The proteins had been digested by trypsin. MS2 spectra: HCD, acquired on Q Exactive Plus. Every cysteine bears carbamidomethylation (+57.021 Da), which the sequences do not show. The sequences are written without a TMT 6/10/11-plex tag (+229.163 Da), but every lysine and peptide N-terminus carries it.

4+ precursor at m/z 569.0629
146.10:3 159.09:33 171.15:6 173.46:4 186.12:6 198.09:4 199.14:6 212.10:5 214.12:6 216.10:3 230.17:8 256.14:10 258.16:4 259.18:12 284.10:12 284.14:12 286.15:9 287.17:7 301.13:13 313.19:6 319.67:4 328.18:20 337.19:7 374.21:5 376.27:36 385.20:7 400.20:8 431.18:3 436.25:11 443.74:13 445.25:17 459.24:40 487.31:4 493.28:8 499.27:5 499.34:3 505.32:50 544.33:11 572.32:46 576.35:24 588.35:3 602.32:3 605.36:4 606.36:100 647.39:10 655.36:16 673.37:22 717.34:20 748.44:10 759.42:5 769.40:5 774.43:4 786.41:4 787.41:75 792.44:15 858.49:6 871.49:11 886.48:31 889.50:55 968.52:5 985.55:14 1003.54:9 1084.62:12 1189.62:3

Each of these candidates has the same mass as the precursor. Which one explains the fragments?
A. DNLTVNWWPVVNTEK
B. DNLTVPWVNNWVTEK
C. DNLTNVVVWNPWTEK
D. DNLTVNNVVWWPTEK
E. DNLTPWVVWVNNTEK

Candidate C. How many b and y ions match? 7 for A, 6 for B, 15 for C, 9 for D and 6 for E.

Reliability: 0.99
What each peak is: 159.09 immonium W, 171.15 VV-CO internal, 186.12 NV-CO internal, 198.09 TN-H2O internal, 199.14 VV internal, 212.10 NP internal, 214.12 NV internal, 216.10 TN internal, 230.17 cleaved tag, 256.14 PW-CO internal, 258.16 VW-CO internal, 284.14 PW internal, 286.15 VW internal, 301.13 WN internal, 313.19 NVV internal, 376.27 y1+, 400.20 VWN internal, 436.25 y5-H2O++, 445.25 y5++, 459.24 b2+, 487.31 y2-H2O+, 499.27 VVWN internal, 505.32 y2+, 544.33 a3+, 572.32 b3+, 588.35 y3-H2O+, 606.36 y3+, 655.36 b4-H2O+, 673.37 b4+, 759.42 a5+, 769.40 b5-H2O+, 774.43 y4-H2O+, 787.41 b5+, 792.44 y4+, 858.49 a6+, 871.49 y5-H2O+, 886.48 b6+, 889.50 y5+, 968.52 b7-NH3+, 985.55 b7+, 1003.54 y6+, 1084.62 b8+, 1189.62 y7+